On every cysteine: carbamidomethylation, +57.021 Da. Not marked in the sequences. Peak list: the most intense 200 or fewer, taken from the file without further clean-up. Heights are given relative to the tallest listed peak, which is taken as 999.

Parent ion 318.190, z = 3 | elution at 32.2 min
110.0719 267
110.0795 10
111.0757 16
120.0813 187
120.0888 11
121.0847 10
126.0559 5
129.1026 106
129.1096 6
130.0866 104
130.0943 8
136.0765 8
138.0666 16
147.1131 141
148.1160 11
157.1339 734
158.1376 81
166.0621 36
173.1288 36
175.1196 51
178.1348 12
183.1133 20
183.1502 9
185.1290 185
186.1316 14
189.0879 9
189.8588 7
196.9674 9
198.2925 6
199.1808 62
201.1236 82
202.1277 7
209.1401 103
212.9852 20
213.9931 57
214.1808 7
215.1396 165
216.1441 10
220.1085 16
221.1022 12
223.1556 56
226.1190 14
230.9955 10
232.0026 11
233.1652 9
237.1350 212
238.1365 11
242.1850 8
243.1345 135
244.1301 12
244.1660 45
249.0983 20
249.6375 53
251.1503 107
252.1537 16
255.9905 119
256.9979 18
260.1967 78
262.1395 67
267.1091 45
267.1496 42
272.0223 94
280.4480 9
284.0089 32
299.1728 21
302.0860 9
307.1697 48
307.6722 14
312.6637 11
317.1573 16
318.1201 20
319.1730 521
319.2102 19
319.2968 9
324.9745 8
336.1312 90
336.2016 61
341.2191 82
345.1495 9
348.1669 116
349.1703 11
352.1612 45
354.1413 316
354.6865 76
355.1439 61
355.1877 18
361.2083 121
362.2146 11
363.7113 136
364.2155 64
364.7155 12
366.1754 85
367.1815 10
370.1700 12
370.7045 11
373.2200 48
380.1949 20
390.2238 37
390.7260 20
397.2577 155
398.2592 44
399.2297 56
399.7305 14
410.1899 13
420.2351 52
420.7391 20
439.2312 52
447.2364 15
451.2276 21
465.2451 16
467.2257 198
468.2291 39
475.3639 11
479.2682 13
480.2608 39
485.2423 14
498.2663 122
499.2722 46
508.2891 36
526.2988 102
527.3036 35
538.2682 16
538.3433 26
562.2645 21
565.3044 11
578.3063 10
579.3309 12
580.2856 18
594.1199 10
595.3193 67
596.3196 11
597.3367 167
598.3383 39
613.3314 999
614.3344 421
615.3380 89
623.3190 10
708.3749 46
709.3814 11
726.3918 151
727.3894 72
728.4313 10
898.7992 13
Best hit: (ac)-IALSEHLK
Conf.: 90%
Runners-up: ILEVHVDK (prob. 5%)
More than one sequence is compatible with the scan.
Elemental formula: C43H73N11O13; Theoretical neutral mass: 951.5389 Da; Matched intensity: 41%; Cleavages seen: 7 of 7; From protein: Endothelin-1 receptor (EDNRA, P25101); Taxon: Homo sapiens; Observed mass: 951.548 Da; Residues whose order the peaks leave open: none
Identified fragments under the best match: [(147.1131, "y(1)"), (260.1967, "y(2)"), (397.2577, "y(3)"), (526.2988, "y(4)"), (613.3314, "y(5)"), (307.1697, "y(5)^2"), (363.7113, "y(6)^2"), (399.2297, "y(7)^2"), (129.1026, "y(1)-H2O"), (130.0866, "y(1)-NH3"), (242.1850, "y(2)-H2O"), (508.2891, "y(4)-H2O"), (595.3193, "y(5)-H2O"), (390.2238, "y(7)-H2O^2"), (336.1312, "SEH-H2O internal"), (354.1413, "SEH internal"), (380.1949, "EHL internal"), (467.2257, "LSEH internal"), (110.0719, "immonium H"), (111.0757, "immonium H+i"), (148.1160, "y(1)+i"), (307.6722, "y(5)^2+i"), (355.1439, "SEH internal+i"), (364.2155, "y(6)^2+i"), (364.7155, "y(6)^2+2i"), (390.7260, "y(7)-H2O^2+i"), (398.2592, "y(3)+i"), (399.7305, "y(7)^2+i"), (468.2291, "LSEH internal+i"), (527.3036, "y(4)+i"), (596.3196, "y(5)-H2O+i"), (614.3344, "y(5)+i"), (615.3380, "y(5)+2i")]

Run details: Species: Homo sapiens. Cleaved with trypsin. Ions fragmented via HCD.